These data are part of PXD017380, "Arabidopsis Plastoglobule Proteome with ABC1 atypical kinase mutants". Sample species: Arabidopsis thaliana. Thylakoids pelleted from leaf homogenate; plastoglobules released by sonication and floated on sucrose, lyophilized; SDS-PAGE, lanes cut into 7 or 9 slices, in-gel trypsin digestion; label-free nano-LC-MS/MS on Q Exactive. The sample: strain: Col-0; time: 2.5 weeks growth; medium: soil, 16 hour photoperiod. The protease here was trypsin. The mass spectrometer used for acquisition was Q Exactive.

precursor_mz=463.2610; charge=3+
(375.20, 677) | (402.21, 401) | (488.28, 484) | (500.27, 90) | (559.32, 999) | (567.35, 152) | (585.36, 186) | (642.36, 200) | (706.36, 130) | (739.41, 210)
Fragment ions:
375.20	y(3)
488.28	y(4)
559.32	y(5)
706.36	y(6)
402.21	y(7)^2
585.36	b(5)
642.36	y(6)-CH4SO
739.41	y(7)-CH4SO
567.35	b(5)-H2O
Call: LKLETPM(ox)AIAER (prob. 0.90)
Mods: oxidation on M7 | Formula: C60H106N16O19S | Calculated monoisotopic mass: 1386.7541 Da | Share of listed intensity explained: 97% | Bonds covered: 5 of 11 | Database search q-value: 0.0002